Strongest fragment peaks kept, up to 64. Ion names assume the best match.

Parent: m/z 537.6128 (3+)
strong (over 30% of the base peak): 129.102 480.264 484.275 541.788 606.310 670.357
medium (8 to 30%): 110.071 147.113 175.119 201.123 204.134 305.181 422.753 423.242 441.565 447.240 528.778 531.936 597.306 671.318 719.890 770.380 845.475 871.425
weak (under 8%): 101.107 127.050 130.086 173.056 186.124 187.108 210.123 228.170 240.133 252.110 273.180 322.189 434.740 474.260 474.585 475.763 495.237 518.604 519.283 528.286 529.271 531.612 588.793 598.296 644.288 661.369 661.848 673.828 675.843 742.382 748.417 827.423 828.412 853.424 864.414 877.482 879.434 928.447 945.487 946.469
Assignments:
  175.119 y1
  273.180 y4 2+
  434.740 y7 2+
  484.275 y8 2+
  541.788 y9 2+
  606.310 y10 2+
  670.357 y11 2+
  447.240 y11 3+
  719.890 y12 2+
  480.264 y12 3+
  518.604 y13 3+
  173.056 b2
  644.288 b6
  186.124 y3-H2O 2+
  475.763 y8-NH3 2+
  597.306 y10-H2O 2+
  661.848 y11-NH3 2+
  531.612 precursor-H2O 3+
  531.936 precursor-NH3 3+
  228.170 int(VK)
  101.107 imm K
  110.071 imm H
Peptide call: GDVKEDVGHERTLR 0.99
PTMs: none | Precursor error: -0.4 ppm | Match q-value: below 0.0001 | Organism: Akkermansia muciniphila | Precursor neutral mass: 1609.817 Da

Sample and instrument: Species: Akkermansia muciniphila ATCC BAA-835. Experimental condition: strain: MucT (ATCC BAA-835); material: cells; medium: basal medium; treatment: vehicle control; time: 21 h. Digestion: trypsin. Data were collected with HCD fragmentation on Orbitrap Exploris 480.